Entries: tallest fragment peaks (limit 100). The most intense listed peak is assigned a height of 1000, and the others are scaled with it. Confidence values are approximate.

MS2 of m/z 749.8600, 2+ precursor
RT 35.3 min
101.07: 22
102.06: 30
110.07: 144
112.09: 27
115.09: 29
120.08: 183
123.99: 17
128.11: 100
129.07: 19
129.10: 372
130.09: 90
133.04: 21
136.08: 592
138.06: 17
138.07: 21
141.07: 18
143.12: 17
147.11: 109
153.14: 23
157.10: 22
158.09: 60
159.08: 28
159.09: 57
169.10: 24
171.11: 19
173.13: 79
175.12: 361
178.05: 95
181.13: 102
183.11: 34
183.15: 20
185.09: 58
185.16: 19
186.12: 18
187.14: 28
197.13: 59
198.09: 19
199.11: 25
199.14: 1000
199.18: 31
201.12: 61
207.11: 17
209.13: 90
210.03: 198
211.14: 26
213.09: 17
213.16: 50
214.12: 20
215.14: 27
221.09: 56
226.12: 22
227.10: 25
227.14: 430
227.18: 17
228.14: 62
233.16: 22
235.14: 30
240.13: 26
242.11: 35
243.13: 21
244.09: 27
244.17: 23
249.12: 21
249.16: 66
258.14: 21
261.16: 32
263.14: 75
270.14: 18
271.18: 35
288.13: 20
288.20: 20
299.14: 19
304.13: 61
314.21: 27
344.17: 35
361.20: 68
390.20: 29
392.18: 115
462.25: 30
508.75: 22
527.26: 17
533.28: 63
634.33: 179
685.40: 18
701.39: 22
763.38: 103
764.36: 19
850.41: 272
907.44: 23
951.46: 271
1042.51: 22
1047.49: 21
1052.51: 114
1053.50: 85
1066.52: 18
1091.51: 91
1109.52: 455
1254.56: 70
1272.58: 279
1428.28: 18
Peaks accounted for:
immonium E: 102.06
immonium R-17: 112.09
immonium Y: 136.08
internal-GT-18: 141.07
y1-17: 158.09
internal-GT: 159.08
immonium W: 159.09
y1: 175.12
a2: 199.14
b2-18: 209.13
internal-YG: 221.09
b2: 227.14
internal-TW: 288.13
y2-17: 344.17
y2: 361.20
b3: 390.20
y3: 462.25
y4: 533.28
y5: 634.33
y6: 763.38
y7: 850.41
y8: 951.46
y9: 1052.51
y10-18: 1091.51
y10: 1109.52
y11-18: 1254.56
y11: 1272.58
Rank 1: (+42.01)-ALYGTTSETATWR
Confidence: 99%
Modified residues: acetylation on the N-terminus
Chemical formula: C66H99N17O23
Monoisotopic mass: 1497.7100 Da
Mass error: -3.0 ppm
Explained intensity: 59%
Protein match: Neprilysin (MME, P08473)
Order not shown by the fragments: A1-L2

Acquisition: In terms of species, the sample is from Homo sapiens. The sample: material: ejaculated spermatozoa. The protease here was trypsin. The peptide ions were fragmented by HCD.